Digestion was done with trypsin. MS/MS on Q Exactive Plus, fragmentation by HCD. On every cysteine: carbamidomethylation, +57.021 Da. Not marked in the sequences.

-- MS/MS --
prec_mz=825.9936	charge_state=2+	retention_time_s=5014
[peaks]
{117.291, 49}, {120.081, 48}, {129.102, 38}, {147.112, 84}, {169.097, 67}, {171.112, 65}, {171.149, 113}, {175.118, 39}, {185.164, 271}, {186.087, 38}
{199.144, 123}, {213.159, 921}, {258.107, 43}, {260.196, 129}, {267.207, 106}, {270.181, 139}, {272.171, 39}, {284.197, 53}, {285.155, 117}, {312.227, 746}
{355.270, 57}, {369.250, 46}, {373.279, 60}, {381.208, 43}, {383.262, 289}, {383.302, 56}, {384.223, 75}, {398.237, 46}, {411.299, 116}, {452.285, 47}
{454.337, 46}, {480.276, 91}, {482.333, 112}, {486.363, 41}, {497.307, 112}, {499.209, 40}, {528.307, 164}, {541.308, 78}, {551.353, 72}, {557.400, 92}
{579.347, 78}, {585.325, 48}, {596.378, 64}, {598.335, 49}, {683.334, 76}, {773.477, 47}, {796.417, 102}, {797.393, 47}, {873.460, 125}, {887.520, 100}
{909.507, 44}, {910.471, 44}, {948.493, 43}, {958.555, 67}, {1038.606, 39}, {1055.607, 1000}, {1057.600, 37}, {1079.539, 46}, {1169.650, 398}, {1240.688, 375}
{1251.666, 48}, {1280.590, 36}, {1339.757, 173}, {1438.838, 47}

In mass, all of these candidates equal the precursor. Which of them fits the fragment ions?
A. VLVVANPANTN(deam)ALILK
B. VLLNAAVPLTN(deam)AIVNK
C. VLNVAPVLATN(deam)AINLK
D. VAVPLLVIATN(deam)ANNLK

Candidate A: VLVVANPANTN(deam)ALILK.

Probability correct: 0.95
What each peak is: y1-H2O = 129.102 | y1 = 147.112 | PA internal = 169.097 | VA internal = 171.112 | VV-CO internal = 171.149 | a2 = 185.164 | AN internal = 186.087 | VV internal = 199.144 | b2 = 213.159 | y2 = 260.196 | VVA internal = 270.181 | VAN internal = 285.155 | b3 = 312.227 | y3-H2O = 355.270 | y3 = 373.279 | LVVA internal = 383.262 | a4 = 383.302 | VVAN internal = 384.223 | b4 = 411.299 | a5 = 454.337 | b5 = 482.333 | y4 = 486.363 | y10++ = 528.307 | y5 = 557.400 | b6-NH3 = 579.347 | y11++ = 585.325 | b6 = 596.378 | y7 = 773.477 | y8 = 887.520 | y9 = 958.555 | y10 = 1055.607 | y11 = 1169.650 | y12 = 1240.688 | y13 = 1339.757